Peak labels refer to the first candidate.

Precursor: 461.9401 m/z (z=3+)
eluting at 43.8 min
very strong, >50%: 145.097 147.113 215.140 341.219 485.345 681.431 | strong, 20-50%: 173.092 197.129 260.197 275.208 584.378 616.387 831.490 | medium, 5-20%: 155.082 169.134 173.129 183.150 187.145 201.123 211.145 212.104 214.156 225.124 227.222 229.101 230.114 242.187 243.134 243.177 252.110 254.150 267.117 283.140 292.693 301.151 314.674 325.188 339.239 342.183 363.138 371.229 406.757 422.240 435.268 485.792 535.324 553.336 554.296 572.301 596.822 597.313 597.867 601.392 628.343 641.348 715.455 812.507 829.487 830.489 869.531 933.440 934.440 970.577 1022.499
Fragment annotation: 147.113 -> y1, 275.208 -> y2, 485.345 -> y4, 243.177 -> y4++, 616.387 -> y5, 715.455 -> y6, 812.507 -> y7, 406.757 -> y7++, 869.531 -> y8, 435.268 -> y8++, 970.577 -> y9, 485.792 -> y9++, 173.092 -> b2, 301.151 -> b3, 572.301 -> b6, 155.082 -> b2-H2O, 283.140 -> b3-H2O, 554.296 -> b6-H2O, 145.097 -> a2, 169.134 -> internal PV-CO, 183.150 -> internal PI-CO, 187.145 -> internal LT-CO, 197.129 -> internal PV, 211.145 -> internal PI, 212.104 -> internal TQ-H2O, 215.140 -> internal LT, 229.101 -> internal MP, 230.114 -> internal TQ, 242.187 -> internal IK, 254.150 -> internal GPV, 339.239 -> internal PIK, 342.183 -> internal MPI
Likeliest peptide: ATQLTGPVMPIKK [99%]
PTMs: none; Bonds covered: 10 of 12; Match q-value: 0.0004; Protein: Large ribosomal subunit protein eL13 (rpl13, Q90Z10); Organism: Danio rerio; Neutral mass: 1382.798 Da; Peptide ends: one end was not made by the enzyme

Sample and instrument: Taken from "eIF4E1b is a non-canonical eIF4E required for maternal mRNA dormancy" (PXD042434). Taxonomy: Danio rerio. Protein cleavage by trypsin. How were the ions fragmented? By HCD.